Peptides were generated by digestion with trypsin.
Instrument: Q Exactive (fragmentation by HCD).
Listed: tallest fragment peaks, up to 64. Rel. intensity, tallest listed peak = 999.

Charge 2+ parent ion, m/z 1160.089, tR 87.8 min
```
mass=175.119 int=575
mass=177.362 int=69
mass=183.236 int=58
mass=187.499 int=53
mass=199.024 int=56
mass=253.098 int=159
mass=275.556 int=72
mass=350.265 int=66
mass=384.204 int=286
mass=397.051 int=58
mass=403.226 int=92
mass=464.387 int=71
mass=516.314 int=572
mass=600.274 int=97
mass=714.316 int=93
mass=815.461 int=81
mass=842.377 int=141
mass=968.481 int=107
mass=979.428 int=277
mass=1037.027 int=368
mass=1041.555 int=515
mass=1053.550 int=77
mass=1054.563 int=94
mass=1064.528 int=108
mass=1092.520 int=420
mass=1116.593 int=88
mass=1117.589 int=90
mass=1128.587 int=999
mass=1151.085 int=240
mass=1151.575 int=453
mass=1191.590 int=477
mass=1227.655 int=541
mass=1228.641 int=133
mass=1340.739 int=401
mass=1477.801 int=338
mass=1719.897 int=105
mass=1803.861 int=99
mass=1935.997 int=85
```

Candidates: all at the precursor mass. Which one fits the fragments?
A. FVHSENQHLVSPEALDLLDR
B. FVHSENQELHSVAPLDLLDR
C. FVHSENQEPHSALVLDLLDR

FVHSENQHLVSPEALDLLDR, option A. How many b and y ions does each candidate match? 20 for A, 13 for B and 13 for C.

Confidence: confident
Peak annotations: 175.12 [y1], 384.20 [b3], 403.23 [y3], 516.31 [y4], 600.27 [b5], 714.32 [b6], 815.46 [y7], 842.38 [b7], 968.48 [y17^2+], 979.43 [b8], 1037.03 [y18^2+], 1041.56 [y9], 1064.53 [b19-17^2+], 1092.52 [b9], 1128.59 [y10], 1151.09 [prec-18^2+], 1151.58 [prec-17^2+], 1191.59 [b10], 1227.66 [y11], 1340.74 [y12], 1477.80 [y13], 1719.90 [y15], 1803.86 [b16]